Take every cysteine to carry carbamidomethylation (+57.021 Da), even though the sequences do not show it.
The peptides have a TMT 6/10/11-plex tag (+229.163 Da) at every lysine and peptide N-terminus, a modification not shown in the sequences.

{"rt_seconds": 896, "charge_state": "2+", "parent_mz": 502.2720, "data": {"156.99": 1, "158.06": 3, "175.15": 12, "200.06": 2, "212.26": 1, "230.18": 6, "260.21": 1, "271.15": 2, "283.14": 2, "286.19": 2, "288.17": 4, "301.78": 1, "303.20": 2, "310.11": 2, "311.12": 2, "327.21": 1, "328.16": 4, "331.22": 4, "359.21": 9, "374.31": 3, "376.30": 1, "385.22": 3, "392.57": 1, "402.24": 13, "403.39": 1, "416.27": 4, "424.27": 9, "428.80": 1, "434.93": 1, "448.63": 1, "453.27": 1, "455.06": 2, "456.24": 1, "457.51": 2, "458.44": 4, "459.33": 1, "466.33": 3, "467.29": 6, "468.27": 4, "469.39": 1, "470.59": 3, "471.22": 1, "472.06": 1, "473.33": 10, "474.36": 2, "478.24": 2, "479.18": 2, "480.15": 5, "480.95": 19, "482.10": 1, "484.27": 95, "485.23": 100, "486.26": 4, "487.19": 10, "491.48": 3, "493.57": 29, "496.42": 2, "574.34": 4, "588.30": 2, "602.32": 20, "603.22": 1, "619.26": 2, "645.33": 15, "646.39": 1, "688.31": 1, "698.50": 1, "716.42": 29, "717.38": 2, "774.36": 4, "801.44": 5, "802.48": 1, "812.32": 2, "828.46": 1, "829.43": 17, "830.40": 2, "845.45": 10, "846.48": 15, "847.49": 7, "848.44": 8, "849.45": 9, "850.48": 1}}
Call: EGGENIR (98%)
Modifications: only the fixed ones; Molecular formula: C38[13C]4H71N12[15N]O15; Calculated mass: 1002.5297 Da; Explained intensity: 34%; Bonds covered: 6 of 6; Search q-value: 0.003; Taxon: Mus musculus; Precursor neutral mass: 1002.529 Da
Peak assignments: b5 716.42, parent-H2O 2+ 493.57, b4 602.32, b6 829.43, y6 645.33, y3 402.24, y1 175.15, b3 473.33, b1 359.21, a6 801.44, a4 574.34, b2 416.27, a1 331.22, y2 288.17, y1-NH3 158.06, y3-NH3 385.22, b5 isotope 717.38, y5 588.30, b3 isotope 474.36, b6 isotope 830.40, y3 isotope 403.39, y6 isotope 646.39, b4 isotope 603.22

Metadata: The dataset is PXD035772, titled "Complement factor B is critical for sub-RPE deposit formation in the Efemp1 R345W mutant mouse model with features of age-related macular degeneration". The sample was sourced from Mus musculus. Digestion was done with trypsin. Fragmentation was carried out by CID, with Orbitrap Fusion Lumos as the instrument. Fragment masses are of low resolution, good to about 0.5 m/z.